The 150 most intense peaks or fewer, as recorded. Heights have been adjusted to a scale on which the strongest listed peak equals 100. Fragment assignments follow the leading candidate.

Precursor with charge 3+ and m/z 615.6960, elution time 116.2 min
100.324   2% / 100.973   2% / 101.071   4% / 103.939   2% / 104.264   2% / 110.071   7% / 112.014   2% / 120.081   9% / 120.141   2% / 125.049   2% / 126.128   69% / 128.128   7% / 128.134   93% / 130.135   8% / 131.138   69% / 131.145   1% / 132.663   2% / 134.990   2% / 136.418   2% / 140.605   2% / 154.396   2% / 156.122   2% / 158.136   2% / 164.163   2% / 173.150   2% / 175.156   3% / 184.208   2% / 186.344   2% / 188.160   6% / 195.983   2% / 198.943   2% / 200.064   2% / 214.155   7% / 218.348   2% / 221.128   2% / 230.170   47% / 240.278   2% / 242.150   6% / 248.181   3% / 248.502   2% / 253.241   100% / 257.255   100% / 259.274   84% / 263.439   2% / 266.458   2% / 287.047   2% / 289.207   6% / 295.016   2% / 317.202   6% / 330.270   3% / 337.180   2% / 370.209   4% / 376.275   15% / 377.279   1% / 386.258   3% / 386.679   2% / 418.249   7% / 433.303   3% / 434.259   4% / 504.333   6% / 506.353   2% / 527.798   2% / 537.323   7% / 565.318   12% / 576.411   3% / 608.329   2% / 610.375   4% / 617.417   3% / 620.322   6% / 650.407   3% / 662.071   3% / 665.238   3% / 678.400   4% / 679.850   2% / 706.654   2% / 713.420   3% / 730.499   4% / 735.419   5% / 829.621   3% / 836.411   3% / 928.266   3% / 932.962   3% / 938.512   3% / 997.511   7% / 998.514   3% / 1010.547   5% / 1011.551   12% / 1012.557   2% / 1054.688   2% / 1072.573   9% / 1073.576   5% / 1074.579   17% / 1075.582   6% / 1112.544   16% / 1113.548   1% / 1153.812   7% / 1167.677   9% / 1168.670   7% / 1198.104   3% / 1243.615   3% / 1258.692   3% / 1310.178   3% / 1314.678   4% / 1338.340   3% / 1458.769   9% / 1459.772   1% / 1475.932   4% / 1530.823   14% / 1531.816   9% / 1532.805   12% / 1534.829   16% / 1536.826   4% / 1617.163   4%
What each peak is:
| m/z | ion |
|---|---|
| 128.134 | tag reporter |
| 126.128 | tag reporter |
| 131.138 | tag reporter |
| 230.170 | cleaved tag |
| 1112.544 | b8 |
| 376.275 | y1 |
| 565.318 | b3 |
| 120.081 | F immonium |
| 1167.677 | y6 |
| 130.135 | tag reporter |
| 997.511 | b7 |
| 128.128 | tag reporter |
| 1168.670 | y6 13C |
| 418.249 | b2 |
| 537.323 | a3 |
| 317.202 | b1 |
| 289.207 | a1 |
| 735.419 | b5 |
| 678.400 | b4 |
| 998.514 | b7 13C |
| 650.407 | a4 |
| 131.145 | tag reporter |
| 1113.548 | b8 13C |
| 377.279 | y1 13C |
Best match: (+229.16)-STFIGFDDK(+229.16)K(+229.16)
Conf.: 90%
Modifications: a TMT 6/10/11-plex tag on the N-terminus, a TMT 6/10/11-plex tag on K9 and a TMT 6/10/11-plex tag on K10
Molecular formula: C77[13C]12H140N15[15N]3O23
Share of listed intensity explained: 40%
Backbone bonds with an ion: 8 of 9
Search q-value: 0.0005
Taxon: Mytilus galloprovincialis
Neutral mass: 1844.066 Da
Order not shown by the fragments: F6-D7

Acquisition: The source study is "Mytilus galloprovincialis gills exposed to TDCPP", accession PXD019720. Sample species: Mytilus galloprovincialis. Experimental condition: run type: fraction series; material: gills; mixed conditions: control, solvent control (acetone) and TDCPP 10 µg/L at 7 and 28 days; extract: high pH reversed-phase peptide fraction; fraction: fraction 6. Protein digestion was performed with trypsin. Source instrument: LTQ Orbitrap Elite.